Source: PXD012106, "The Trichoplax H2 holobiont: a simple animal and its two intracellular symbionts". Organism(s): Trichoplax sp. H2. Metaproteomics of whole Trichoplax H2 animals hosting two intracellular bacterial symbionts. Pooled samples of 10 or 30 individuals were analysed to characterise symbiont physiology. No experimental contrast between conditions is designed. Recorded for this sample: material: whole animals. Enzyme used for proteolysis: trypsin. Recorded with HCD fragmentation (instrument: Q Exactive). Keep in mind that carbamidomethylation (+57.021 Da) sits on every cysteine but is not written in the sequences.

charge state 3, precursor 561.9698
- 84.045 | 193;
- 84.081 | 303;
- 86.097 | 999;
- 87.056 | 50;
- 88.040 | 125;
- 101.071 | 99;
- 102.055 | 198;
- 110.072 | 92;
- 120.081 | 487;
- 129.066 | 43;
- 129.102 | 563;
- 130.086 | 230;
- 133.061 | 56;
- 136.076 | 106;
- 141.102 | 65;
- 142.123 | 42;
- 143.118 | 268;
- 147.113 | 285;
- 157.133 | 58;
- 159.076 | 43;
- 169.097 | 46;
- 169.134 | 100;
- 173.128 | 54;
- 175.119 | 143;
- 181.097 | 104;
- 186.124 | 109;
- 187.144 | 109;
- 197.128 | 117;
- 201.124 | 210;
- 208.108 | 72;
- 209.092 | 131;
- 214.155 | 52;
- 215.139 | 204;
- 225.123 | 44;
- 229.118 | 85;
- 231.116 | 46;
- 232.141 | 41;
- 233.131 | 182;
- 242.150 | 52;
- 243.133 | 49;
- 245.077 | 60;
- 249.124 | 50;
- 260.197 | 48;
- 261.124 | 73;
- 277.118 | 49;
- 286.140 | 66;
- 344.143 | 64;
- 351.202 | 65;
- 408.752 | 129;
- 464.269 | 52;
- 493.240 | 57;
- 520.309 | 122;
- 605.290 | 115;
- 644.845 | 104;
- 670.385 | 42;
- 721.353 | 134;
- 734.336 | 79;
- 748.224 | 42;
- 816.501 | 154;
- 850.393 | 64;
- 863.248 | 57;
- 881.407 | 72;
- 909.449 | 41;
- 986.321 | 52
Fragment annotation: 84.045 = Imm-E-H2O, 84.081 = Imm-K-NH3, 86.097 = Imm-L/I, 88.040 = Imm-D, 101.071 = a1, 102.055 = Imm-E, 129.102 = y1-H2O, 130.086 = y1-NH3, 136.076 = Imm-Y, 147.113 = y1, 208.108 = b2-H2O, 209.092 = b2-NH3, 260.197 = y2, 286.140 = AVD internal, 344.143 = DLD internal, 408.752 = y7++, 464.269 = y8-H2O++, 493.240 = b5-H2O, 520.309 = y4, 644.845 = y11++, 721.353 = b7-H2O, 816.501 = y7, 850.393 = b8-H2O
Candidate: QPAVDLDEPAKPYIK
Confidence in the match: strong, 90%
Mods: none | Intensity explained: 53% | Cleavages seen: 5 of 14 | Source protein: Death domain-containing protein (TRIADDRAFT_61459, B3SB17) | Residues: 119-133 | Observed mass: 1682.888 Da | Order taken from the database: Q1-V4, D5-E8, P9-K11, P12-Y13